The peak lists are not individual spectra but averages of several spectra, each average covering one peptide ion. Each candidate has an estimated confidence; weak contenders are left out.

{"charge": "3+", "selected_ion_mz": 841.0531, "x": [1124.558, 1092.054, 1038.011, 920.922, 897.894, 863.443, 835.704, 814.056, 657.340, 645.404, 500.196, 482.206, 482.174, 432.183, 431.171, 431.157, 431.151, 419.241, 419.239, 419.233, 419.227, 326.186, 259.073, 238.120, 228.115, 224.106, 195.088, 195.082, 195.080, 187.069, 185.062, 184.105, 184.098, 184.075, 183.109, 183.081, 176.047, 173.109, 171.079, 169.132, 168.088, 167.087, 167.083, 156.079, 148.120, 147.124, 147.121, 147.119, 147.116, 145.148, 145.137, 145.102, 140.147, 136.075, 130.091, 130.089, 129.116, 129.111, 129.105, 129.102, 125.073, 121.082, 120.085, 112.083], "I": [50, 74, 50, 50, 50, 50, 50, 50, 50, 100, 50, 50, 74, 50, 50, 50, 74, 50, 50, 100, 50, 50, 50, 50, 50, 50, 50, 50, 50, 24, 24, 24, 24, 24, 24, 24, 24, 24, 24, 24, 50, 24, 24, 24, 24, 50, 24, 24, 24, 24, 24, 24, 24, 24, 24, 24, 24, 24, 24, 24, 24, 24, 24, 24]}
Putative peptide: QM(+15.99)ATSFNM(+15.99)SNFANREDLLGQSK (weak)
Ion assignments: 147.116 (y1) | 419.227 (y4) | 645.404 (y6) | 863.443 (y15^2) | 129.102 (y1-18) | 130.089 (y1-17) | 259.073 (b2-17) | 431.157 (b4-17) | 129.111 (R immonium)

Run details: Sampled organism(s): Zea mays. Peptides were fragmented with CID.